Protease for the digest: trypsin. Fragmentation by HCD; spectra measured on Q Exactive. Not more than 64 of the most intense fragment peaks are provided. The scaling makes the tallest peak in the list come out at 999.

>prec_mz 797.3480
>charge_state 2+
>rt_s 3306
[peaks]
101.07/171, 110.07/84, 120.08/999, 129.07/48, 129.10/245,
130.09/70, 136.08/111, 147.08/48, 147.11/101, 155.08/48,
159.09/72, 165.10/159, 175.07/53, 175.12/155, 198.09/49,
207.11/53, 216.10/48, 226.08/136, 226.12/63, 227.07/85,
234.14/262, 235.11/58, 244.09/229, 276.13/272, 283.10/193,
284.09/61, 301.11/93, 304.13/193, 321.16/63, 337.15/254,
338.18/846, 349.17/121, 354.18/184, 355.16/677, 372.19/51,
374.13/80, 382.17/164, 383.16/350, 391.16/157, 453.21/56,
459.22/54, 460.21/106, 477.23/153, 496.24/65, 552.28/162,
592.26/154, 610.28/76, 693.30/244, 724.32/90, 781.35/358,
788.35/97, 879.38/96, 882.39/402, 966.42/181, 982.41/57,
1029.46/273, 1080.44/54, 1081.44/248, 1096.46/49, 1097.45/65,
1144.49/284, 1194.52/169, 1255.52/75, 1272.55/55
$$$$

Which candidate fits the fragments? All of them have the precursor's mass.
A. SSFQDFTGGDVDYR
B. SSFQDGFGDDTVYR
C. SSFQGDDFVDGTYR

A, SSFQDFTGGDVDYR.

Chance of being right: 0.99
What each peak is: immonium Q (101.07), immonium F (120.08), immonium Y (136.08), a2 (147.08), b2 (175.07), y1 (175.12), int(TGG-H2O) (198.09), int(SF-CO) (207.11), int(TGG) (216.10), int(SF) (235.11), int(QD) (244.09), int(FQ) (276.13), b3-H2O (304.13), y2-NH3 (321.16), y2 (338.18), y7-H2O^2 (382.17), int(FQD) (391.16), y3 (453.21), y4 (552.28), y6 (724.32), y7 (781.35), y8 (882.39), y9 (1029.46), y10 (1144.49), y11-NH3 (1255.52), y11 (1272.55)